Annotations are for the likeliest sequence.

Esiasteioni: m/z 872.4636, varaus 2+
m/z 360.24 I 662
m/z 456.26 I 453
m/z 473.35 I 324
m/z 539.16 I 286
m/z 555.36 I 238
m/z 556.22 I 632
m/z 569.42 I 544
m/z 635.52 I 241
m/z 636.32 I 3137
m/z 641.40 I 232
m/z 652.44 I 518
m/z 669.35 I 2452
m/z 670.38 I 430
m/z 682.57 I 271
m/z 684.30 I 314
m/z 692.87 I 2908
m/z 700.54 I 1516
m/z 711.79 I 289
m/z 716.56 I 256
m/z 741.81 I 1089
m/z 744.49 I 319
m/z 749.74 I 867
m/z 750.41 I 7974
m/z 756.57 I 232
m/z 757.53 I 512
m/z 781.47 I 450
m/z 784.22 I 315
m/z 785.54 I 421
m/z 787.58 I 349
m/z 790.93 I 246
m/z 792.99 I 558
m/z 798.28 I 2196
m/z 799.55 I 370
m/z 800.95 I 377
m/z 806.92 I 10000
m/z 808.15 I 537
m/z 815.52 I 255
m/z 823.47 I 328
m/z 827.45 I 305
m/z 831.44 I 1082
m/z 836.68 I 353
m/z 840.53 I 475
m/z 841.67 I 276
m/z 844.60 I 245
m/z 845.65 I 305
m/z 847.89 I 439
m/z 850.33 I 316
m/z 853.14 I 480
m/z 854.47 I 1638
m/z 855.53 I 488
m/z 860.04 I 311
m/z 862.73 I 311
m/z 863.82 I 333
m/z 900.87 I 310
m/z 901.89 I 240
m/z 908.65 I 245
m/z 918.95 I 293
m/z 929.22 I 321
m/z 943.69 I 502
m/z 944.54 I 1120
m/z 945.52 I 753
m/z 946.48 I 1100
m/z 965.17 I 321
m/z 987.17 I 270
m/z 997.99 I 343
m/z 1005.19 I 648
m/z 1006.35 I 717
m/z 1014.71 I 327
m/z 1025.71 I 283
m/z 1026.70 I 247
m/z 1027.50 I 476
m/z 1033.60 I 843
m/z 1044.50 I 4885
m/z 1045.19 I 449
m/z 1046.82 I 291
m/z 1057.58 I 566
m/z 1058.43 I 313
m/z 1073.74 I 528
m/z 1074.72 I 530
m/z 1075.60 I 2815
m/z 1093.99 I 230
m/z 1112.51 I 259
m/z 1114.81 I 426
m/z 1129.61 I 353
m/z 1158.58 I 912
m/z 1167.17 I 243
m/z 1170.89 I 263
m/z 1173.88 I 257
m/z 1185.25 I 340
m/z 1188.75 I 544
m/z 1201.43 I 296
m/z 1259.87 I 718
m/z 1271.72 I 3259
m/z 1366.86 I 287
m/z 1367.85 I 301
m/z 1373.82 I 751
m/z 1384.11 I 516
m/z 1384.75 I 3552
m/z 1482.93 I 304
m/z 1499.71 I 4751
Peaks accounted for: y3 360.24 | y4 473.35 | y6 700.54 | y7 799.55 | y8 946.48 | y9 1075.60 | y10 1188.75 | y11 1259.87 | y12 1373.82 | b6 556.22 | b7 669.35 | b8 798.28 | b10 1044.50 | b11 1158.58 | b12 1271.72 | b13 1384.75 | b14 1499.71 | y9-H2O 1057.58 | b7-NH3 652.44 | b10-NH3 1027.50 | a7 641.40 | b7 13C 670.38 | y9-H2O 13C 1058.43
Call: DAALNAIEM(ox)VNLLDII
Confidence: 0.99
Also possible: -
Modifications: oxidation on M9; Formula: C76H130N18O26S; Calculated monoisotopic mass: 1742.9124 Da; Mass error: +0.1 ppm; Bonds covered: 11 of 15; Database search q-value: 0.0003; Residues whose order the peaks leave open: D1-L4

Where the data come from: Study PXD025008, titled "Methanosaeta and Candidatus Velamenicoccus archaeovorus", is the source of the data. Experimental condition: run type: fraction series; organism: Methanosaeta and Candidatus Velamenicoccus archaeovorus (enrichment culture); material: cells; medium: methanogenic medium with limonene as carbon source; fraction: gel slice 10. Cleavage enzyme: trypsin. The instrument in this experiment was LTQ Orbitrap Velos; ions were fragmented by CID. Fragment tolerance: 0.5 m/z.